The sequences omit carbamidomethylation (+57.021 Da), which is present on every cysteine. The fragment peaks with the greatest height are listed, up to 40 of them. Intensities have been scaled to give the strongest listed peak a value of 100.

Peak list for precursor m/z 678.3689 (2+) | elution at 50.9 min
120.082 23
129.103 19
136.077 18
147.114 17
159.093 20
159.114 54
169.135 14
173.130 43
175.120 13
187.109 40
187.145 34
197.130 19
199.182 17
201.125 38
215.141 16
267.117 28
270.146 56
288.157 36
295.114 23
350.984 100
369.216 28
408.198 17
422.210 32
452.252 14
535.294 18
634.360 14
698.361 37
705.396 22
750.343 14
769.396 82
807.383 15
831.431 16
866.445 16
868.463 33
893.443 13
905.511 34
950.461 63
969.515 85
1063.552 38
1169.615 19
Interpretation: SVTVTVAYLM[+15.9949]QK, probability 0.99
Theoretical neutral mass: 1354.7166 Da
Mass error: +4.9 ppm
Explained intensity: 60%
Peak annotations: 129.103: y1-H2O | 136.077: imm Y | 147.114: y1 | 159.114: a2 | 173.130: int VT-CO | 187.109: b2 | 201.125: int VT | 270.146: b3-H2O | 288.157: b3 | 369.216: b4-H2O | 422.210: y3 | 535.294: y4 | 634.360: y5-CH4SO | 698.361: y5 | 705.396: y6-CH4SO | 769.396: y6 | 868.463: y7 | 905.511: y8-CH4SO | 969.515: y8 | 1063.552: b10-H2O

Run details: The sample comes from Homo sapiens. Protein digestion was performed with trypsin. Spectra were acquired by HCD fragmentation.